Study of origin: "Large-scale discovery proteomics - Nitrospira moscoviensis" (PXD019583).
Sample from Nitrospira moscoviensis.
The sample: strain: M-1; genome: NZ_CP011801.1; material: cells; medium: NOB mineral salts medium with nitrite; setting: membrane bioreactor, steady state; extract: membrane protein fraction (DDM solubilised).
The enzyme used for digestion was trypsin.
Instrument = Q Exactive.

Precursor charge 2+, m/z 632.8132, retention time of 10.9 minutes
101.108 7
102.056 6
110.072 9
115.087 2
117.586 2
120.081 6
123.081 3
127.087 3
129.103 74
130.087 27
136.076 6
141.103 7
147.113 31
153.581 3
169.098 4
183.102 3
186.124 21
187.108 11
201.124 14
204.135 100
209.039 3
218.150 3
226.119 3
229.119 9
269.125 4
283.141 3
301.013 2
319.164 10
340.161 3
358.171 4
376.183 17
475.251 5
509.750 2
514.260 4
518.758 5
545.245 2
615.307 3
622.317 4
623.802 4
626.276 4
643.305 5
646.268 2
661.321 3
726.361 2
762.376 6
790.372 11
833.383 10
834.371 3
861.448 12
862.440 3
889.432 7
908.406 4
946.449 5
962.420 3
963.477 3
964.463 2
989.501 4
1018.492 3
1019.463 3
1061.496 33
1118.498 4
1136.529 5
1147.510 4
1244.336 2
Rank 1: VEEREFVGDGK
Estimated probability: 99%
Modifications: none | Molecular formula: C54H85N15O20 | Calculated monoisotopic mass: 1263.6095 Da | Mass error: +1.8 ppm | Explained intensity: 79% | Backbone bonds with an ion: 8 of 10 | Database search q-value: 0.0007 | Species: Nitrospira moscoviensis | Order not fixed by the main ion series: V1-E2, E3-R4
Annotated peaks: 204.135: y2, 129.103: y1-H2O, 1061.496: b9, 147.113: y1, 130.087: y1-NH3, 186.124: y2-H2O, 376.183: y4, 201.124: a2, 861.448: a7, 187.108: y2-NH3, 790.372: b6, 319.164: y3, 229.119: b2, 889.432: b7, 101.108: immonium K, 762.376: a6, 120.081: immonium F, 102.056: immonium E, 643.305: b5, 946.449: b8, 475.251: y5, 518.758: y9++, 358.171: y4-H2O, 622.317: y6, 1118.498: b10, 626.276: b5-NH3, 623.802: precursor-H2O++, 514.260: b4, 615.307: a5, 1018.492: y9-H2O, 509.750: y9-H2O++